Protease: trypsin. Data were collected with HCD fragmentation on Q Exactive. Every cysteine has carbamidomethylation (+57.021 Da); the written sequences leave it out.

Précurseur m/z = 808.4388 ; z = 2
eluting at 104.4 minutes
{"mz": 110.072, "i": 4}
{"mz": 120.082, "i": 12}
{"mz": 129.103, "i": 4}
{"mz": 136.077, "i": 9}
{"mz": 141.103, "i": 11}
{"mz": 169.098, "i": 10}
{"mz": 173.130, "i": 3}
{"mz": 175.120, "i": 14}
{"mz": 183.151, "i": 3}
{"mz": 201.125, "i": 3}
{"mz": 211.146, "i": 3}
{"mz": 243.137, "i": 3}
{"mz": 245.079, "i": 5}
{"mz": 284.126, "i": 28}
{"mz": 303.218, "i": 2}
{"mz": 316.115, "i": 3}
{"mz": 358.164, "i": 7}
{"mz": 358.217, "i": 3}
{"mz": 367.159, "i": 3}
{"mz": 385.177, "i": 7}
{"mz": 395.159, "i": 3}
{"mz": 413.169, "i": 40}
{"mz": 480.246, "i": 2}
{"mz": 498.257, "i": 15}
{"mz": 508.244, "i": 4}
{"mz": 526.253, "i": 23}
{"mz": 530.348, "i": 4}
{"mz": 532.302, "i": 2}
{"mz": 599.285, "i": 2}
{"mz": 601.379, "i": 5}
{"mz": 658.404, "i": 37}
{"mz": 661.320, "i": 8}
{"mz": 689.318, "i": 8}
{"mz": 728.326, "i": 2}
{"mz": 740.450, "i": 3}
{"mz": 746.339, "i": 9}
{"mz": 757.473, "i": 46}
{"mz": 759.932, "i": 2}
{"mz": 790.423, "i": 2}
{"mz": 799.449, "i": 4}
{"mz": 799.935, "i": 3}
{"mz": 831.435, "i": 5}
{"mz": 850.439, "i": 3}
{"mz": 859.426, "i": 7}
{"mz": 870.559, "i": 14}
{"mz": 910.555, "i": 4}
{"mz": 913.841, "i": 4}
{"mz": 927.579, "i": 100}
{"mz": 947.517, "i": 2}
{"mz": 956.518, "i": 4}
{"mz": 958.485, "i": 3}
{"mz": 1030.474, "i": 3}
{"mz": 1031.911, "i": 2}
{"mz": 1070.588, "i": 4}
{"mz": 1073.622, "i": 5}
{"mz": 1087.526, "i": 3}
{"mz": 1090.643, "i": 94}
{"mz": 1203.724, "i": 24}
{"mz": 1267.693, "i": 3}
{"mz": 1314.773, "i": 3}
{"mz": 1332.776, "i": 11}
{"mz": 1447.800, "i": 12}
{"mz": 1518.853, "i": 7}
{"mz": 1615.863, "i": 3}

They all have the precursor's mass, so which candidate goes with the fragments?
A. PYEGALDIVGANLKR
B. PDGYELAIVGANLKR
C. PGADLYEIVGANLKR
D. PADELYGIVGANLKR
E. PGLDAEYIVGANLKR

Option: D; peptide: PADELYGIVGANLKR. Looking at matched b and y ions, we get 12 for A, 12 for B, 12 for C, 19 for D and 12 for E.

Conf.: probable
Peak labels:
mz,ion
136.08,immonium Y
141.10,a2
169.10,b2
175.12,y1
243.14,int(EL)
245.08,int(DE)
284.13,b3
303.22,y2
316.12,int(ADE)
358.16,int(DEL)
385.18,a4
395.16,b4-H2O
413.17,b4
498.26,a5
508.24,b5-H2O
526.25,b5
530.35,y4
601.38,y5
658.40,y6
661.32,a6
689.32,b6
728.33,b7-H2O
740.45,y7-NH3
746.34,b7
757.47,y7
799.45,parent-H2O++
799.94,parent-NH3++
831.44,a8
859.43,b8
870.56,y8
910.56,y9-NH3
927.58,y9
1073.62,y10-NH3
1090.64,y10
1203.72,y11
1314.77,y12-H2O
1332.78,y12
1447.80,y13